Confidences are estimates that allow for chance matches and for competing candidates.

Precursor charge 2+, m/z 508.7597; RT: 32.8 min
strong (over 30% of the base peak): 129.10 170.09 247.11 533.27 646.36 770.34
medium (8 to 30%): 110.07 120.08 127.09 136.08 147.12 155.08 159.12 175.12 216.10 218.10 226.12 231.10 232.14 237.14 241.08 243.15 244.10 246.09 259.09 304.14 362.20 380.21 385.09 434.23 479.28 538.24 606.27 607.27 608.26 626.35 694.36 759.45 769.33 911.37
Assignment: NKHVFSGPM
Estimated confidence: 0.99
Formula: C45H69N13O12S
Calculated mass: 1015.4909 Da
Precursor mass error: +13.7 ppm
Intensity explained: 31%
Backbone bonds with an ion: 7 of 8
Source protein: CDP-diacylglycerol--glycerol-3-phosphate 3-phosphatidyltransferase (pgsA, A0AAW9JSP7)
Species: Carnobacterium maltaromaticum
Observed mass: 1015.505 Da
Order taken from the database: N1-K2
Ions assigned: {"110.07": "imm. H", "120.08": "imm. F", "226.12": "b2-NH3", "243.15": "b2", "247.11": "y2", "304.14": "y3", "362.20": "b3-H2O", "380.21": "b3", "434.23": "b8^2", "479.28": "b4", "538.24": "y5", "626.35": "b5"}

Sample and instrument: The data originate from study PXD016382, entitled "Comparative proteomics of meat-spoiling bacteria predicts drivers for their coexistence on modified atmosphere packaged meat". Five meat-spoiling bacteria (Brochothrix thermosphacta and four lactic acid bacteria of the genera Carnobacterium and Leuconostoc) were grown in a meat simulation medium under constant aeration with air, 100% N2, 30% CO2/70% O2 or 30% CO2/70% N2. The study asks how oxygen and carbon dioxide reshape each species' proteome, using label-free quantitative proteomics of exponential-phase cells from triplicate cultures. Sample conditions: material: bacterial cells; medium: meat simulation medium; time: exponential growth phase. Proteolytic enzyme: trypsin. Precursors were fragmented using HCD; instrument: Q Exactive HF-X.